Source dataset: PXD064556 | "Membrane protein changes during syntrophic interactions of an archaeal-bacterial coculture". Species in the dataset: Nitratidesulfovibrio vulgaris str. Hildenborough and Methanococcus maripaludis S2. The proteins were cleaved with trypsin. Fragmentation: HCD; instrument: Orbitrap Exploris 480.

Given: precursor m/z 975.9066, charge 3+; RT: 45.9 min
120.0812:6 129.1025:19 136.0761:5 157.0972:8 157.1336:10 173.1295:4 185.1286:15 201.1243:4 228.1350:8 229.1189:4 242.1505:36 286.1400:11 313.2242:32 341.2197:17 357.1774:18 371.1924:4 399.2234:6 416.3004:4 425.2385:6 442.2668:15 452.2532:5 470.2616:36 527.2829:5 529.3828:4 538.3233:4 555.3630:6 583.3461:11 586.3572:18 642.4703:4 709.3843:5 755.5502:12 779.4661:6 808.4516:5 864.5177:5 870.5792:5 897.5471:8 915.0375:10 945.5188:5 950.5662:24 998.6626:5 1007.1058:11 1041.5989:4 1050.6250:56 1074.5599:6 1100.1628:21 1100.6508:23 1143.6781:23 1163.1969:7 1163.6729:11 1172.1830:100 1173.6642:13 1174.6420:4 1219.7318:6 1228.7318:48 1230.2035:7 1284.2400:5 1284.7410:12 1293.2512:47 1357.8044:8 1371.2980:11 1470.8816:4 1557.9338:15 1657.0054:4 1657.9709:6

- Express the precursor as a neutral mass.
  2924.698 Da, obtained as 3 × (m/z − 1.00728).

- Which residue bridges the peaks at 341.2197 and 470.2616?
  For a gap of 129.0419, the match is glutamate (E), with residue mass 129.0426.

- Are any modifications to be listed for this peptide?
  No, there is none to report.

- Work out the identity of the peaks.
  416.30: y3 +IRK, 529.38: y4 +I, 642.47: y5 +L, 755.55: y6 +L, 870.58: y7 +D, 998.66: y8 +K, 1357.80: y11 +ETE, 1470.88: y12 +L, 1557.93: y13 +S, 779.47: y13 2+, 1657.01: y14 +V, 864.52: y15 2+ +A, 915.04: y16 2+ +T, 950.57: y17 2+ +A, 1007.11: y18 2+ +I, 1050.63: y19 2+ +S, 1100.16: y20 2+ +V, 1143.68: y21 2+ +S, 1172.18: y22 2+ +G, 1228.73: y23 2+ +L, 1293.25: y24 2+ +E, 1371.30: y26 2+ +GV, 185.13: b2 +IA, 242.15: b3 +G, 341.22: b4 +V, 470.26: b5 +E, 583.35: b6 +L, 129.10: y1-H2O, 313.22: y5-NH3 2+, 555.36: y9-H2O 2+, 1041.60: y19-H2O 2+, 1163.67: y22-NH3 2+, 1219.73: y23-H2O 2+, 1284.24: y24-H2O 2+, 1284.74: y24-NH3 2+, 452.25: b5-H2O, 709.38: b8-H2O, 808.45: b9-H2O, 157.13: a2, 442.27: a5, 157.10: internal GV, 173.13: internal SI-CO, 201.12: internal SI, 228.14: internal AGV, 229.12: internal VE, 286.14: internal GVE, 357.18: internal AGVE, 399.22: internal GVEL

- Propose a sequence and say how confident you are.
    IAGVELGSVSIATAVSLETEKDLLIIRK (99%)

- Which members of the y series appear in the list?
  y3, y4, y5, y6, y7, y8, y11, y12, y13, y14, y15, y16, y17, y18, y19, y20, y21, y22, y23, y24 and y26.

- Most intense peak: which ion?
  m/z 1172.1830: y22 2+, the last 22 residues (GSVSIATAVSLETEKDLLIIRK), charge 2+.

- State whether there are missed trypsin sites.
  Cleavage did not occur after K21 and R27; the total is 2.

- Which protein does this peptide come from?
  Orotate phosphoribosyltransferase (pyrE, Q6LX60, Methanococcus maripaludis), residues 73 to 100.